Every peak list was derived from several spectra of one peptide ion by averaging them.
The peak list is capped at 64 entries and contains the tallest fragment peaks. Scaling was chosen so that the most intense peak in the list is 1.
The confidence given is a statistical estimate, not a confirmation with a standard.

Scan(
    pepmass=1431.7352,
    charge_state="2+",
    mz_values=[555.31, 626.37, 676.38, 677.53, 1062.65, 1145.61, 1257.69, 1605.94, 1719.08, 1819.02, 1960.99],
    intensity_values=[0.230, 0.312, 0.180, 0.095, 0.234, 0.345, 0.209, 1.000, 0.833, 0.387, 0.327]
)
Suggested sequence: NYADPNEVAAVILGGGTGTQLFPLTSTR
How sure: 60%
Competing matches: none close
Identified fragments:
y9+ 1062.65
y10-H2O+ 1145.61
b12+ 1257.69
y16+ 1605.94
y17+ 1719.08

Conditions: Biological source: Zea mays. Tandem mass spectra were obtained by HCD. The fragment scans are low resolution (about ±0.5 m/z).